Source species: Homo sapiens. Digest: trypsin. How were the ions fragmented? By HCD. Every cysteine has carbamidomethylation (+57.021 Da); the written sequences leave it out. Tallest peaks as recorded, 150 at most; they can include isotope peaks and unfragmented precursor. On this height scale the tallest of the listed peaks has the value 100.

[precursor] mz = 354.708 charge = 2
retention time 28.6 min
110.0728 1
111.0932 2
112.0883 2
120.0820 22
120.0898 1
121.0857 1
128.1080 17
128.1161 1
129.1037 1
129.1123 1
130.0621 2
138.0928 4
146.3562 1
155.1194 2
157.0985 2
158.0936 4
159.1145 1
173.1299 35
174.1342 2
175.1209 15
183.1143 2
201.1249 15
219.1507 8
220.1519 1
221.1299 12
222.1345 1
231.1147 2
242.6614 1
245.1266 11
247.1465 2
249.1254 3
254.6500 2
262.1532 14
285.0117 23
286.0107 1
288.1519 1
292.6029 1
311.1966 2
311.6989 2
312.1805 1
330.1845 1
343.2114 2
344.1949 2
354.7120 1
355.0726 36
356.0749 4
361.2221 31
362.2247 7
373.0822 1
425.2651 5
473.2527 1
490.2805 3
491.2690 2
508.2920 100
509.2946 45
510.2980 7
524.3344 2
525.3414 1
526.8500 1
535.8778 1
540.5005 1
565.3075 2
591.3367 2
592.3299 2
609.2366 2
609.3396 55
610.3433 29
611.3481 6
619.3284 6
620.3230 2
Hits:
1. VTFVSR, probability 99%
Molecular formula: C32H53N9O9
Share of listed intensity explained: 76%
Observed mass: 707.401 Da
Order not shown by the fragments: none
Identified fragments:
mz,ion
112.09,immonium R-NH3
120.08,immonium F
121.09,immonium F iso1
158.09,y(1)-NH3
173.13,a(2)
174.13,a(2) iso1
175.12,y(1)
183.11,b(2)-H2O
201.12,b(2)
219.15,internal FV-CO
220.15,internal FV-CO iso1
221.13,internal TF-CO
222.13,internal TF-CO iso1
231.11,internal TF-H2O
245.13,y(2)-NH3
247.15,internal FV
249.13,internal TF
254.65,y(4)++
262.15,y(2)
330.18,b(3)-H2O
343.21,y(3)-H2O
344.19,y(3)-NH3
361.22,y(3)
362.22,y(3) iso1
490.28,y(4)-H2O
491.27,y(4)-NH3
508.29,y(4)
509.29,y(4) iso1
510.30,y(4) iso2
609.34,y(5)
610.34,y(5) iso1
611.35,y(5) iso2